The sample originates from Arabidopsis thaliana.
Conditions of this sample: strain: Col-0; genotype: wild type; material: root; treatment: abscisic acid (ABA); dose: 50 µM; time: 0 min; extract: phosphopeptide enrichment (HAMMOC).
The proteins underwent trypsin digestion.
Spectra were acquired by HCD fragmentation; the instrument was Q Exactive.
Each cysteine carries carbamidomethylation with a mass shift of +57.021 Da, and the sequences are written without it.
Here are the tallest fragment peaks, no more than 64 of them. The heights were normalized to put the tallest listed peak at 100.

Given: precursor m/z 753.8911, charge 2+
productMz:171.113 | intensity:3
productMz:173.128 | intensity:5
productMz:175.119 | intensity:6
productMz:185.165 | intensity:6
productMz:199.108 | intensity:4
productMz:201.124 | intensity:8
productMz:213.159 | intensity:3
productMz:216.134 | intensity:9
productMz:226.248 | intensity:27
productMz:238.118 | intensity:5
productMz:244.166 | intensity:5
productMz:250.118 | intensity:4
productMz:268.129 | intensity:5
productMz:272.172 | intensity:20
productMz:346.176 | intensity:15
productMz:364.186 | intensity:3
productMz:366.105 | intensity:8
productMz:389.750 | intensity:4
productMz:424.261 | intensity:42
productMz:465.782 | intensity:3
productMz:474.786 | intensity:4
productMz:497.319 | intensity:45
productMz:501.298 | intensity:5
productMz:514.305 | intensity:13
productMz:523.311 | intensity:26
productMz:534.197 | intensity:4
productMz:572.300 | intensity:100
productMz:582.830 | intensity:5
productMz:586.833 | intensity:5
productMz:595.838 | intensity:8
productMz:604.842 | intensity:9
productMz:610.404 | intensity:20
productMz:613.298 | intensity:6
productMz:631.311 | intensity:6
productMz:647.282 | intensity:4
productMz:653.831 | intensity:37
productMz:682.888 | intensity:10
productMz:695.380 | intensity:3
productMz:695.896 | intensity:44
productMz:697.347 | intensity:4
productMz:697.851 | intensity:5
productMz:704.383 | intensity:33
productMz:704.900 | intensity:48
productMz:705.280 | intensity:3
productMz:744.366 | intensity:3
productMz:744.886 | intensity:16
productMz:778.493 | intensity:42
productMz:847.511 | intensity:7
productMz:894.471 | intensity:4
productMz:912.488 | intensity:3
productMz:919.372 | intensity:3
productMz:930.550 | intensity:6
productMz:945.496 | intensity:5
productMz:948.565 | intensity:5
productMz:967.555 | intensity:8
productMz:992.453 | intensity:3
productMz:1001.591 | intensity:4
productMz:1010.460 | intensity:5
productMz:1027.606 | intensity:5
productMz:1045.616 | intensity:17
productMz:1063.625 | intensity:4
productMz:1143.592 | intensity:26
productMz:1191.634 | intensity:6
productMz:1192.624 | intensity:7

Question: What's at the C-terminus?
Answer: That is arginine (R).

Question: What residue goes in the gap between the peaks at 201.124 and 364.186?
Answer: Peak-to-peak difference 163.062; matches tyrosine (Y), residue mass 163.063.

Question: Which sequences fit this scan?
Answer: LSYPTS[Phospho]PALPKPR
Certainty: very high

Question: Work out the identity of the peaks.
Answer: y10(2+) = 572.300, precursor-H3PO4(2+) = 704.900, y4 = 497.319, y7 = 778.493, y8-H3PO4(2+) = 424.261, y11(2+) = 653.831, y10 = 1143.592, y10-H3PO4(2+) = 523.311, y5 = 610.404, y2 = 272.172, y10-H3PO4 = 1045.616, precursor-H2O(2+) = 744.886, b3-H2O = 346.176, y11-H3PO4(2+) = 604.842, internal PTS[Phospho] = 366.105, b2 = 201.124, y8-H3PO4 = 847.511, y1 = 175.119, b6-H3PO4 = 631.311, y8 = 945.496, b9 = 1010.460, y9-H3PO4 = 948.565, a2 = 173.128, y12(2+)+i = 697.851, y12(2+) = 697.347, internal PTS[Phospho]PA = 534.197, internal PT = 199.108, y9-H3PO4(2+) = 474.786, y7(2+) = 389.750, internal PTS[Phospho]PAL = 647.282, b9-H2O = 992.453, b9-H3PO4 = 912.488, internal PT-CO = 171.113, b3 = 364.186

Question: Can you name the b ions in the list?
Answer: b2, b3 and b9.